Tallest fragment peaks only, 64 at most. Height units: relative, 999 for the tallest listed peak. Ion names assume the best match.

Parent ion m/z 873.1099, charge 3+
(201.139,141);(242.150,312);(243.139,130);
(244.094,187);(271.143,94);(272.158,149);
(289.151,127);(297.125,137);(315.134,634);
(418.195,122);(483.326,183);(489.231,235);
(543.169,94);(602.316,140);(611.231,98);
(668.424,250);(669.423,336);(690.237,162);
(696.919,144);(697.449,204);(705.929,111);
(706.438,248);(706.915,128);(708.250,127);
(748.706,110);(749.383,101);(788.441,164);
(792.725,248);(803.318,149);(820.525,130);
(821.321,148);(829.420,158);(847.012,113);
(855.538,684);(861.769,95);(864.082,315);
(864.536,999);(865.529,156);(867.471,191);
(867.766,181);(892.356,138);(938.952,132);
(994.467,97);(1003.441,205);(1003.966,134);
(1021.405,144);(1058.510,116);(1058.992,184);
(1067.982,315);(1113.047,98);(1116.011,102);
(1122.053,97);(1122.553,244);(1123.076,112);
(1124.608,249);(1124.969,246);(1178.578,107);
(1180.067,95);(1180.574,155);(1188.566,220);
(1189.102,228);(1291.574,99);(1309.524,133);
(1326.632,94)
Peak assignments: 938.952: y17(2+); 1067.982: y19(2+) +EE; 1188.566: y21(2+) +KL; 792.725: y21(3+); 242.150: b2 +LQ; 483.326: b4 +KL; 1122.053: b20(2+); 1178.578: b21(2+) +I; 244.094: y2-H2O; 1058.510: y9-NH3; 994.467: y18-H2O(2+); 1058.992: y19-H2O(2+); 1116.011: y20-NH3(2+); 1180.067: y21-NH3(2+); 1113.047: b20-H2O(2+); 1122.553: b20(2+) iso1; 1180.574: y21-NH3(2+) iso1
Assignment: LQKLEEAEKAADESERGMKVIEN (60%)
Measured neutral mass: 2616.308 Da

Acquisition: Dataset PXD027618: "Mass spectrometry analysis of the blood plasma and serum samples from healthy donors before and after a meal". The sample was prepared from Homo sapiens. Sample details: material: blood serum; clinical group: healthy; extract: endogenous peptides (below 10 kDa ultrafiltrate, C18 desalted). Protease: none. Instrument | Q Exactive HF.